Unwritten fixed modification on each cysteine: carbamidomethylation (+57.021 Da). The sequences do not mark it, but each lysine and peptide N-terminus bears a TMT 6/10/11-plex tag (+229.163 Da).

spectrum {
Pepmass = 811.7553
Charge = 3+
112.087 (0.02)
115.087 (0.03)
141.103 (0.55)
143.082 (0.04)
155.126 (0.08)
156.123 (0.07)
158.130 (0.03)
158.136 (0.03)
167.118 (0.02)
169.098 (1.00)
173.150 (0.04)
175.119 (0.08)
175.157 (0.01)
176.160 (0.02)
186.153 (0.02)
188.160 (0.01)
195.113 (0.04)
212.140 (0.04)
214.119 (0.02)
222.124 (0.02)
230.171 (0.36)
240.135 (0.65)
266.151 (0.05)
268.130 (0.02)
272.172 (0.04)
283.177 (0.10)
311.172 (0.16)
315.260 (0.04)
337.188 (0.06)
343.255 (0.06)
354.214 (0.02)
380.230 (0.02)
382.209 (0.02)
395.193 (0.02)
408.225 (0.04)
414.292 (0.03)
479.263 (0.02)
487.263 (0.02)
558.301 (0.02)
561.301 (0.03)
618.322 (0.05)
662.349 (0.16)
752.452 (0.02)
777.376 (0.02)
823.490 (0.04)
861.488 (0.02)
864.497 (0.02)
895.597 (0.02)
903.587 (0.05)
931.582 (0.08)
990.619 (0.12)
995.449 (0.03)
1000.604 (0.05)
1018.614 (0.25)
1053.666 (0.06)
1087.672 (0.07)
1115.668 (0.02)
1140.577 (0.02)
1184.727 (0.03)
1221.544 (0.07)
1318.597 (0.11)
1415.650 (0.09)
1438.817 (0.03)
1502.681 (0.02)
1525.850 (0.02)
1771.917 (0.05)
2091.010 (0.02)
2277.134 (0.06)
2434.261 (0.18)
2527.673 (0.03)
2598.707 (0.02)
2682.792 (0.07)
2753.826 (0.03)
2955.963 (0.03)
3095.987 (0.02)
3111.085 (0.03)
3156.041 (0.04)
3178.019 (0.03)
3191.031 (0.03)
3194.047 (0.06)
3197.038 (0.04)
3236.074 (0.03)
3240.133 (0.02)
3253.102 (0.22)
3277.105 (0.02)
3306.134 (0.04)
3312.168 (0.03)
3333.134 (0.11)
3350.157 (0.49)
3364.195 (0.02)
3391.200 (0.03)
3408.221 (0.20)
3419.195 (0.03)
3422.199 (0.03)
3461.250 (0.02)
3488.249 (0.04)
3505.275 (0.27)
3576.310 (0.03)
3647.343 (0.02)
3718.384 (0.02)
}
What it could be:
- IACKSPPPESMDTPTSTR (99%)
Chemical formula: C97[13C]8H175N25[15N]2O34S2
Explained intensity: 24%
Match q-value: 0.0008
From protein: Proliferation marker protein Ki-67 (MKI67, P46013)
Residues: 2101-2118
Protein's organism: Homo sapiens
Neutral mass: 2432.244 Da
Stretches of unproven order: C3-K4, P8-E9, P14-T17
Identified fragments: 175.12 y1+; 561.30 y5+; 662.35 y6+; 777.38 y7+; 995.45 y9+; 1221.54 y11+; 1318.60 y12+; 1415.65 y13+; 1502.68 y14+; 2091.01 y17+; 343.26 b1+; 414.29 b2+; 931.58 b4+; 1018.61 b5+; 1115.67 b6+; 1438.82 b9+; 1525.85 b10+; 1771.92 b12+; 1000.60 b5-H2O+; 315.26 a1+; 903.59 a4+; 990.62 a5+; 1087.67 a6+; 112.09 R-NH3 immonium; 230.17 cleaved tag

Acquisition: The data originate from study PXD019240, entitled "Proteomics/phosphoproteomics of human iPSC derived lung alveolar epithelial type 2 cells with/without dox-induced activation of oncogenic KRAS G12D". Source organism: Homo sapiens. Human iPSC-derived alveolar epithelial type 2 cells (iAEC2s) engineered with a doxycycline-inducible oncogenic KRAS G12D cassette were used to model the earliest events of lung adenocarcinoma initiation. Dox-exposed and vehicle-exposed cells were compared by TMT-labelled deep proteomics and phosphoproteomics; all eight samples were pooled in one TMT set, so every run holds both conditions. Sample details: strain: iPSC line with NKX2-1 GFP and SFTPC tdTomato reporters; material: iPSC-derived alveolar epithelial type 2 cells; genotype: doxycycline-inducible KRAS G12D in AAVS1; extract: whole proteome; tmt mix: doxycycline vs vehicle. enzyme=trypsin. For these measurements the instrument was Q Exactive HF-X. Multiply charged fragments may be listed at their singly charged m/z, since the data were charge-deconvoluted.